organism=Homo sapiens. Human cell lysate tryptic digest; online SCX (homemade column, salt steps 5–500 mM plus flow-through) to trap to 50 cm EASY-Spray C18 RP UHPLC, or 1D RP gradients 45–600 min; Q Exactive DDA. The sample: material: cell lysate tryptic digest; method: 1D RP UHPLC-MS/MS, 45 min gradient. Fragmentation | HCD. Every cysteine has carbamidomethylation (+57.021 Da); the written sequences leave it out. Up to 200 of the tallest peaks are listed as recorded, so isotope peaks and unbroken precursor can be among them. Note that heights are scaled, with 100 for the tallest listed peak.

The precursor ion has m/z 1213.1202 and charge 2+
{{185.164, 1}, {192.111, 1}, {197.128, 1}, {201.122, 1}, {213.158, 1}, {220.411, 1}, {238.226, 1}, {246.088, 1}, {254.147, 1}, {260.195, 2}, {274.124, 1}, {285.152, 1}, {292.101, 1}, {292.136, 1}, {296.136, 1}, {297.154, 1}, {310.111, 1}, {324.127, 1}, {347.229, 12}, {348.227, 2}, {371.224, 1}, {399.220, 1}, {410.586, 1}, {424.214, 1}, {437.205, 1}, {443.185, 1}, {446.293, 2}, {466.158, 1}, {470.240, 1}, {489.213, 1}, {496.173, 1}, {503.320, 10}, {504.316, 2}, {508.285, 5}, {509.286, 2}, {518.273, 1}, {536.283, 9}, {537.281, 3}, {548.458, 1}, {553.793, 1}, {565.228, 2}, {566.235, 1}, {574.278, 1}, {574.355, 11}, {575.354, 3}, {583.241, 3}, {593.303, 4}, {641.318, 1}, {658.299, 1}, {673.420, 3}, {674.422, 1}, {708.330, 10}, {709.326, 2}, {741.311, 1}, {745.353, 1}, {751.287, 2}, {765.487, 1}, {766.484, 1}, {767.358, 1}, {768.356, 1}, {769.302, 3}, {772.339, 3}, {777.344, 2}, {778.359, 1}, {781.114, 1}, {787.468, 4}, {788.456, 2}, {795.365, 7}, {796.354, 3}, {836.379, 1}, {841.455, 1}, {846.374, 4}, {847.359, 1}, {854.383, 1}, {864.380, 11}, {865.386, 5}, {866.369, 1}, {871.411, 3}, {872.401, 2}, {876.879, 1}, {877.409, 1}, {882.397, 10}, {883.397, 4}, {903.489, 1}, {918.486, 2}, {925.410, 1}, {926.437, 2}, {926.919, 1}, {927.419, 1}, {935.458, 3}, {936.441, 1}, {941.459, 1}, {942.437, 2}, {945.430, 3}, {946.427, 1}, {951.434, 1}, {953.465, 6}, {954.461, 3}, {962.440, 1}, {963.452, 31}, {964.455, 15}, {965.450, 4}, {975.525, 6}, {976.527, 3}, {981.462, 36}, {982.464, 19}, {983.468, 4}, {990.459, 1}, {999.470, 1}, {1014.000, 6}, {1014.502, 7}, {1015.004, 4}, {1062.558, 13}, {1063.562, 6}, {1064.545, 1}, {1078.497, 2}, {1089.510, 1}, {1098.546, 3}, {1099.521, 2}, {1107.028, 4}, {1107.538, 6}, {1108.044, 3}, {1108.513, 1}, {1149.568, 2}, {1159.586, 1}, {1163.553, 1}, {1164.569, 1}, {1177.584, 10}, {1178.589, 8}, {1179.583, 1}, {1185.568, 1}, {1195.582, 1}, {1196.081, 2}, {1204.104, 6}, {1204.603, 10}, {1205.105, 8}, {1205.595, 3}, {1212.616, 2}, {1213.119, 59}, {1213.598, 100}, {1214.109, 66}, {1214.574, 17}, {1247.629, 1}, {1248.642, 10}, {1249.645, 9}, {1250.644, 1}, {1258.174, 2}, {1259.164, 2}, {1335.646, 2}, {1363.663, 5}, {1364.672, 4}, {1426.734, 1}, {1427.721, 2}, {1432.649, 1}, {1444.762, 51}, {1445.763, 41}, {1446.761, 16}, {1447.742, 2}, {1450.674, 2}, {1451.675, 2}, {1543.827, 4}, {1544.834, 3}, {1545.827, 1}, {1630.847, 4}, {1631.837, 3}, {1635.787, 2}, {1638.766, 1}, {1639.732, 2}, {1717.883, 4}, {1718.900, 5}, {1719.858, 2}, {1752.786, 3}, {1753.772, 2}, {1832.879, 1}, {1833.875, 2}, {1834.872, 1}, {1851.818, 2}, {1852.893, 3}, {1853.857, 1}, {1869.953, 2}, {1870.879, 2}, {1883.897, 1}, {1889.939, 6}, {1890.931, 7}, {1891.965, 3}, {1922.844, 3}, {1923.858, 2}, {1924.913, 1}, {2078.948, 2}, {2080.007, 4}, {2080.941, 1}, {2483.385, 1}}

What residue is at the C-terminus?
K (lysine).

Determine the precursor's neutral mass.
2424.226 Da = 2 × (m/z − 1.00728).

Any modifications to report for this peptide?
None to report.

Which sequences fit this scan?
1. VLGEHGDSSVPVWSGMNVAGVSLK 99%

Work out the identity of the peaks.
{"185.164": "a(2)", "197.128": "int(VP)", "201.122": "int(SL)", "213.158": "b(2)", "246.088": "int(MN)", "260.195": "y(2)", "324.127": "int(GEH)", "347.229": "y(3)", "399.220": "b(4)", "446.293": "y(4)", "470.240": "int(PVWS)", "503.320": "y(5)", "508.285": "a(5)", "509.286": "a(5) isotope", "518.273": "b(5)-18", "536.283": "b(5)", "537.281": "b(5) isotope", "574.355": "y(6)", "575.354": "y(6) isotope", "593.303": "b(6)", "658.299": "int(PVWSGM)", "673.420": "y(7)", "674.422": "y(7) isotope", "708.330": "b(7)", "745.353": "b(15)-18(2+)", "777.344": "b(8)-18", "787.468": "y(8)", "795.365": "b(8)", "864.380": "b(9)-18", "865.386": "b(9)-18 isotope", "882.397": "b(9)", "883.397": "b(9) isotope", "926.437": "b(18)(2+)", "953.465": "a(10)", "954.461": "a(10) isotope", "963.452": "b(10)-18", "964.455": "b(10)-18 isotope", "965.450": "b(10)-18 2nd isotope", "975.525": "y(10)", "976.527": "y(10) isotope", "981.462": "b(10)", "982.464": "b(10) isotope", "983.468": "b(10) 2nd isotope", "990.459": "b(20)(2+)", "1014.000": "y(20)(2+)", "1014.502": "y(20)(2+) isotope", "1015.004": "y(20)(2+) 2nd isotope", "1062.558": "y(11)", "1063.562": "y(11) isotope", "1078.497": "b(11)", "1107.028": "y(22)(2+)", "1107.538": "y(22)(2+) isotope", "1108.044": "y(22)(2+) 2nd isotope", "1159.586": "b(12)-18", "1177.584": "b(12)", "1178.589": "b(12) isotope", "1179.583": "b(12) 2nd isotope", "1204.104": "prec-18(2+)", "1204.603": "prec-17(2+)", "1205.105": "prec-17(2+) isotope", "1248.642": "y(12)", "1249.645": "y(12) isotope", "1250.644": "y(12) 2nd isotope", "1363.663": "b(13)", "1364.672": "b(13) isotope", "1426.734": "y(14)-18", "1427.721": "y(14)-17", "1444.762": "y(14)", "1445.763": "y(14) isotope", "1446.761": "y(14) 2nd isotope", "1450.674": "b(14)", "1451.675": "b(14) isotope", "1543.827": "y(15)", "1544.834": "y(15) isotope", "1545.827": "y(15) 2nd isotope", "1630.847": "y(16)", "1631.837": "y(16) isotope", "1638.766": "b(16)", "1717.883": "y(17)", "1718.900": "y(17) isotope", "1752.786": "b(17)", "1833.875": "b(18)-18", "1834.872": "b(18)-18 isotope", "1889.939": "y(19)", "1890.931": "y(19) isotope"}